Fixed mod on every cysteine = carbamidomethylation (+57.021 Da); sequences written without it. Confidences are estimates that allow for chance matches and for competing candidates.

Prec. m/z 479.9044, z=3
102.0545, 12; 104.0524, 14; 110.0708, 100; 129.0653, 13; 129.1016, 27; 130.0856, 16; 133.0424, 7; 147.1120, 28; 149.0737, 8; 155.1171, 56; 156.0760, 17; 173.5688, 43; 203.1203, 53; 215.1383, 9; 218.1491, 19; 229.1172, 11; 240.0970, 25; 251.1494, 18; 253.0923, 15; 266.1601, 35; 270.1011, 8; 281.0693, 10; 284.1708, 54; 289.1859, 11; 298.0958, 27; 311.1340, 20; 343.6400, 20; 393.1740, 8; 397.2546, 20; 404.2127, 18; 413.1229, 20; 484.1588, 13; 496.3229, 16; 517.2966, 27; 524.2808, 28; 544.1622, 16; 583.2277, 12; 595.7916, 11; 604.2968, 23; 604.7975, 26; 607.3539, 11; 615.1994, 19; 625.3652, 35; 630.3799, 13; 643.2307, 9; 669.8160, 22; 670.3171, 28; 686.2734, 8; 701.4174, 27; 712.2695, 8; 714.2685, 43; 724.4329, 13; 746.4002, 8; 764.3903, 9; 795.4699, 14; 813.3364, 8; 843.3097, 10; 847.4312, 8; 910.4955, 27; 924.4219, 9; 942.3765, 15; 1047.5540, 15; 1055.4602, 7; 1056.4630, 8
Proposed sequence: VMCHDAVEVLHK - very strong
Mods: only the fixed ones | Bond coverage: 11 of 11 | Measured neutral mass: 1436.691 Da | Order not shown by the fragments: none
Fragment matches: {"y1": 147.1120, "y2": 284.1708, "y3": 397.2546, "y4": 496.3229, "y5": 625.3652, "y6": 724.4329, "y7": 795.4699, "y8": 910.4955, "y9": 1047.5540, "y9++": 524.2808, "y10++": 604.2968, "y11++": 669.8160, "b5": 643.2307, "b6": 714.2685, "b7": 813.3364, "b8": 942.3765, "y1-H2O": 129.1016, "y1-NH3": 130.0856, "y2-H2O": 266.1601, "y5-H2O": 607.3539, "a2": 203.1203, "a6": 686.2734, "internal-VE": 229.1172, "internal-LH": 251.1494, "internal-HD": 253.0923, "internal-CH-CO": 270.1011, "internal-CH": 298.0958, "internal-CHD": 413.1229, "internal-CHDA": 484.1588, "internal-MCHD": 544.1622, "imm(E)": 102.0545, "imm(M)": 104.0524, "imm(H)": 110.0708, "imm(C(cam))": 133.0424, "y10++ isotope": 604.7975, "y11++ isotope": 670.3171}

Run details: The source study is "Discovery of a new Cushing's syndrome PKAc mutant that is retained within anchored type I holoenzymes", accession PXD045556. Species listed for the study: Escherichia coli and Homo sapiens. The sample: material: purified recombinant PKA catalytic subunit; genotype: PKAc W196G; method: nano-LC C18, Orbitrap Fusion, HCD DDA.